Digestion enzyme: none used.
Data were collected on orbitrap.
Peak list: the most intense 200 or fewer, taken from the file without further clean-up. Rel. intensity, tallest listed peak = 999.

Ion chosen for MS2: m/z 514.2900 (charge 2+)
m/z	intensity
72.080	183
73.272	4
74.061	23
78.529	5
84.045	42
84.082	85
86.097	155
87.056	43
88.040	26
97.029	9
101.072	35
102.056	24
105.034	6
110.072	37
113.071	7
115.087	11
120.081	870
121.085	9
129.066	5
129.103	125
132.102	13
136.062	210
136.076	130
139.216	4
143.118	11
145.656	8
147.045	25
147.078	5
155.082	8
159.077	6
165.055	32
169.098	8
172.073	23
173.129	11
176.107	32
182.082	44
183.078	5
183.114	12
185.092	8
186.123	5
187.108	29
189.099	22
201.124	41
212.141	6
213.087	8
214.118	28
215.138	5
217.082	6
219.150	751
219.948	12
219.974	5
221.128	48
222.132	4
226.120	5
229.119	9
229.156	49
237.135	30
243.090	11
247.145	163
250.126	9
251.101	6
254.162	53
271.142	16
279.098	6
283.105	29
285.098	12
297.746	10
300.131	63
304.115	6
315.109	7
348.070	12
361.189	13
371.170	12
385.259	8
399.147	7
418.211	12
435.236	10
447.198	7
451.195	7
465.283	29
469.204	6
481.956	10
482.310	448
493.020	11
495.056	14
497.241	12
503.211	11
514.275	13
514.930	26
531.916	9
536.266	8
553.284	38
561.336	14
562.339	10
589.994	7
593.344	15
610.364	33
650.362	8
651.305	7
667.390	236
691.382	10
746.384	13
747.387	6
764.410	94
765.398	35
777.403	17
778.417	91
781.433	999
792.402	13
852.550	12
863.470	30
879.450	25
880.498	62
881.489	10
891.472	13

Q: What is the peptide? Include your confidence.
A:
1. FVNGQPRPL (0.99)

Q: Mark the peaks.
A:
72.080 imm(V)
84.045 imm(Q-NH3)
86.097 imm(L/I)
87.056 imm(N)
101.072 imm(Q)
120.081 imm(F)
121.085 imm(F) 13C
132.102 y1
172.073 internal-NG
186.123 internal-VN-CO
214.118 internal-VN
219.150 a2
226.120 internal-QP
229.156 y2
247.145 b2
254.162 internal-PR
271.142 internal-VNG
300.131 internal-NGQ
361.189 b3
385.259 y3
418.211 b4
465.283 y4-NH3
482.310 y4
593.344 y5-NH3
610.364 y5
650.362 y6-NH3
667.390 y6
764.410 y7-NH3
781.433 y7
863.470 y8-NH3
879.450 b8-NH3
880.498 y8

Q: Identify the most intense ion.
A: The signal at m/z 781.433 is annotated y7: the last 7 residues (NGQPRPL), charge 1+.

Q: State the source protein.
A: Protein TFG (TFG, Q92734), residues 89 to 97.

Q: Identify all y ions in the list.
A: y1, y2, y3, y4, y5, y6, y7 and y8.